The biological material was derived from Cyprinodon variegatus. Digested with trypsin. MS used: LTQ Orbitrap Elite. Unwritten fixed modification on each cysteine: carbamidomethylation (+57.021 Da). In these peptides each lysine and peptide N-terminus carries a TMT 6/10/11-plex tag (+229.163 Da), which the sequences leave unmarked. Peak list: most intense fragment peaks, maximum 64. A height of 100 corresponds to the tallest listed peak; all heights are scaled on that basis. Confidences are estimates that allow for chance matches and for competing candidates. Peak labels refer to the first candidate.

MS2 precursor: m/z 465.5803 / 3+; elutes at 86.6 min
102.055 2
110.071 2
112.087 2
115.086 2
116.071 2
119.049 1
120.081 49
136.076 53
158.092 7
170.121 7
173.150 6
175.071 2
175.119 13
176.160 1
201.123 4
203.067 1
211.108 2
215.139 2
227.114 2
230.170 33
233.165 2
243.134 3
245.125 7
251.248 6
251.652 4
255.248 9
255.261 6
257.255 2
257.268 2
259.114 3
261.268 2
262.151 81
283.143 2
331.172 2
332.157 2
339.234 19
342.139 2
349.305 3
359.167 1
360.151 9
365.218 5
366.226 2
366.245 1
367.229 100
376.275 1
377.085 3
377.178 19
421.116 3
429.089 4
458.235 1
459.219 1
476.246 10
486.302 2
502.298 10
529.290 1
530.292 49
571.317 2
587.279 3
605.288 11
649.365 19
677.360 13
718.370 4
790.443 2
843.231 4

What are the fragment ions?
175.119 = y1; 262.151 = y2; 377.178 = y3; 476.246 = y4; 605.288 = y5; 718.370 = y6; 367.229 = b1; 530.292 = b2; 677.360 = b3; 790.443 = b4; 158.092 = y1-NH3; 245.125 = y2-NH3; 359.167 = y3-H2O; 360.151 = y3-NH3; 458.235 = y4-H2O; 459.219 = y4-NH3; 587.279 = y5-H2O; 339.234 = a1; 502.298 = a2; 649.365 = a3; 175.071 = int N[Deamidated]S-CO; 203.067 = int N[Deamidated]S; 215.139 = int IE-CO; 243.134 = int IE; 102.055 = E immonium; 110.071 = H immonium; 112.087 = R-NH3 immonium; 120.081 = F immonium; 136.076 = Y immonium; 230.170 = tag ion

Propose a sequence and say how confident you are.
HYFIEVN[Deamidated]SR [secure, 99%]